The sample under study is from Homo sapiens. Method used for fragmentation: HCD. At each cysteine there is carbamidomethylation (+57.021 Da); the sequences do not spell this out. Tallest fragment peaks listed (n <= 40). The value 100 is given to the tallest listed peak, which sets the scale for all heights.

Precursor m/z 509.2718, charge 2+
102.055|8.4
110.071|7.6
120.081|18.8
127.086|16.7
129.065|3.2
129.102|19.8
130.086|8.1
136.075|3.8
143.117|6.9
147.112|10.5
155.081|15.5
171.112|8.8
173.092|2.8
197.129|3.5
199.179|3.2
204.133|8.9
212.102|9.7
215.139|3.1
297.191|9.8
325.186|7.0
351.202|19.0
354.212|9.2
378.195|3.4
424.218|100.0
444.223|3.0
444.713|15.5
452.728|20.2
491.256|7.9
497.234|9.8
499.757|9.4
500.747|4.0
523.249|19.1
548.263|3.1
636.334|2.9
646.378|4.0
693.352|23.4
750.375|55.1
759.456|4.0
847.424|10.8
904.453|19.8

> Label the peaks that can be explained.
y1 +K 147.112, y2 +G 204.133, y3 +F 351.202, y5 +GD 523.249, y6 +I 636.334, y7 +G 693.352, y8 +G 750.375, y9 +P 847.424, y9 2+ 424.218, y10 +G 904.453, y10 2+ 452.728, b2 +LG 171.112, b4 +PG 325.186, y1-H2O 129.102, y1-NH3 130.086, a2 143.117, a4 297.191, internal GP-CO 127.086, internal GP 155.081, internal GPG 212.102, internal PGGIGD 497.234, Imm-F 120.081

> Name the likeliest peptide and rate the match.
LGPGGIGDFGK
Certainty: 99%
Alternatives: nothing close

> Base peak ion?
The signal at m/z 424.218 corresponds to y9 2+, namely the last 9 residues (PGGIGDFGK), charge 2+.